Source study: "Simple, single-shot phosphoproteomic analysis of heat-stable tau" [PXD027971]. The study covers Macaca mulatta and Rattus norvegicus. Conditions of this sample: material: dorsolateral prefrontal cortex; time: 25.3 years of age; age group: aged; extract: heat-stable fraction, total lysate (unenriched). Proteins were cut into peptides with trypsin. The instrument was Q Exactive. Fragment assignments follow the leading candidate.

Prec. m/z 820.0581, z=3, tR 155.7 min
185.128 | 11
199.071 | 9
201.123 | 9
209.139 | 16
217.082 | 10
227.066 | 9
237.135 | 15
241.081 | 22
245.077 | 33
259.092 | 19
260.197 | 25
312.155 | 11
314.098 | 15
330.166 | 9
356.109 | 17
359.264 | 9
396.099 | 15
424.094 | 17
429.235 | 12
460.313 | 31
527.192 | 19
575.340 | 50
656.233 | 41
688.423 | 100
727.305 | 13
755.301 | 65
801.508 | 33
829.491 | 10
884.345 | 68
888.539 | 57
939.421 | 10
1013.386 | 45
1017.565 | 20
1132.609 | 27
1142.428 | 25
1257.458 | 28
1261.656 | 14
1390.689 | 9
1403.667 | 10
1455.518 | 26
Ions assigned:
260.20,y2
359.26,y3
460.31,y4
575.34,y5
688.42,y6
801.51,y7
888.54,y8
1132.61,y10
1261.66,y11
1390.69,y12
185.13,b2
939.42,b10
199.07,int(ES-H2O)
201.12,int(SI)
217.08,int(ES)
227.07,int(DE-H2O)
241.08,int(EE-H2O)
245.08,int(DE)
259.09,int(EE)
312.16,int(ESI-H2O)
330.17,int(ESI)
429.24,int(SILD)
527.19,int(PPGCGD)
Likeliest peptide: AIPPGCGDEVEEEDESILDTVIK
ID confidence: 99%
PTMs: none | Calculated monoisotopic mass: 2457.1469 Da | Explained intensity: 55% | Protein match: Complexin-1 (CPLX1, H9FP10)